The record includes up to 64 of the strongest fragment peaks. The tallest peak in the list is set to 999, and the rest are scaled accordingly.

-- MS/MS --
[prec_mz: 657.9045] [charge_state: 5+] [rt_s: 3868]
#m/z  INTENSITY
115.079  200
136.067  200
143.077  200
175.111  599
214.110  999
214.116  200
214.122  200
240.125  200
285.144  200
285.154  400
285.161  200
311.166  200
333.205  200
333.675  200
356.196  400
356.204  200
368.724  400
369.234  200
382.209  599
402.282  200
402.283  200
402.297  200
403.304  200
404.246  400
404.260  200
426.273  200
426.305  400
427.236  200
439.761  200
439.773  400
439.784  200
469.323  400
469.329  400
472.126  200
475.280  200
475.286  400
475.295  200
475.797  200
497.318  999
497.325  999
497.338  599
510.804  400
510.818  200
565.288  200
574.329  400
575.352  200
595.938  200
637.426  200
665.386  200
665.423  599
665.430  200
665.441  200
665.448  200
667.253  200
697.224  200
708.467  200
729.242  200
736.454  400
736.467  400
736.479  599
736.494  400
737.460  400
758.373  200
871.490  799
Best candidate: RVVAAPAAAAAAAAAAAGS[Phospho]DDDDGAELS[Phospho]DGDVKR
Assignment confidence: 90%
PTMs: phosphorylation on S19 and phosphorylation on S28
Molecular formula: C127H211N41O57P2
Theoretical neutral mass: 3284.4348 Da
Backbone bonds with an ion: 9 of 33
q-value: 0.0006
Species: Chlamydomonas reinhardtii
Observed mass: 3284.486 Da
Stretches of unproven order: R1-A5, P6-A7, A13-D29, G30-D31, V32-R34
Peak assignments:
402.282 y3
574.329 y5
497.318 b5
333.205 b7++
736.454 b8
368.724 b8++
404.246 b9++
439.761 b10++
475.280 b11++
510.804 b12++
758.373 y7-H3PO4
469.323 a5

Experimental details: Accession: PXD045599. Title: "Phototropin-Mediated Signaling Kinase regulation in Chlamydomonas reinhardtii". The analysed material came from Chlamydomonas reinhardtii. Cell lysis, methanol-chloroform precipitation, trypsin digestion, C18 cleanup, Fe-IMAC phosphopeptide enrichment, nanoUPLC C18 separation, TripleTOF 5600, label-free. The proteins had been digested by trypsin. Spectrometer: TripleTOF 5600.